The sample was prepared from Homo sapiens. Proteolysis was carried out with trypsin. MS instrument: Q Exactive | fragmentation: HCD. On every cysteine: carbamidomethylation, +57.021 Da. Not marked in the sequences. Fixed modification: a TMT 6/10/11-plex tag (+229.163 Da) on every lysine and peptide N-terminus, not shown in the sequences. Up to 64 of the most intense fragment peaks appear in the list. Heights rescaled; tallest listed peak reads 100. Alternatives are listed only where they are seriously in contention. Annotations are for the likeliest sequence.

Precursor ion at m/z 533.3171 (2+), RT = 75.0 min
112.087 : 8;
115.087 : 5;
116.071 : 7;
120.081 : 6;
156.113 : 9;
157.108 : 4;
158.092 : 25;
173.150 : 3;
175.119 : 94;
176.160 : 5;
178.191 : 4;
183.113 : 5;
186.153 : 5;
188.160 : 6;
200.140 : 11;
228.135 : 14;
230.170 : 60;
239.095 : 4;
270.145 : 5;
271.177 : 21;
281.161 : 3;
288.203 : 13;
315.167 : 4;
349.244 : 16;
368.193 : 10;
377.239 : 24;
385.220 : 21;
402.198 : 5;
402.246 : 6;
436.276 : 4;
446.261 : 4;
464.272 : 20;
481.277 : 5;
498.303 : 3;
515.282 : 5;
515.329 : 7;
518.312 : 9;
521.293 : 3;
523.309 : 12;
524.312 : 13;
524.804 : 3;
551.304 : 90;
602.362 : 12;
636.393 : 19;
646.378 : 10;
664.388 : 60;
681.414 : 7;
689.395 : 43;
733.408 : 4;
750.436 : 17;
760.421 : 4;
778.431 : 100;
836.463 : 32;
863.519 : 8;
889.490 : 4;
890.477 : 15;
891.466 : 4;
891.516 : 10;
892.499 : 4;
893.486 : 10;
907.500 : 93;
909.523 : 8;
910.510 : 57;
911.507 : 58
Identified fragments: y1+ at 175.119 | y2+ at 288.203 | y3+ at 402.246 | y4+ at 515.329 | y5+ at 602.362 | y6+ at 689.395 | b1+ at 377.239 | b2+ at 464.272 | b3+ at 551.304 | b4+ at 664.388 | b5+ at 778.431 | b6+ at 891.516 | y1-H2O+ at 157.108 | y1-NH3+ at 158.092 | y2-NH3+ at 271.177 | y3-NH3+ at 385.220 | y4-NH3+ at 498.303 | b2-H2O+ at 446.261 | b4-H2O+ at 646.378 | b5-H2O+ at 760.421 | a1+ at 349.244 | a2+ at 436.276 | a3+ at 523.309 | a4+ at 636.393 | a5+ at 750.436 | a6+ at 863.519 | precursor-H2O++ at 524.312 | precursor-NH3++ at 524.804 | LN-CO internal at 200.140 | LN internal at 228.135 | SLN internal at 315.167 | SSLN internal at 402.198 | imm. R-NH3 at 112.087 | imm. F at 120.081 | cleaved tag at 230.170
Top candidate: FSSLNLR (confidence 99%)
Mods: only the fixed ones; Calculated monoisotopic mass: 1064.6181 Da; Mass error: +1.4 ppm; Share of listed intensity explained: 67%; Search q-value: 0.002; Protein match: Vimentin (VIM, P08670); Residues: 418-424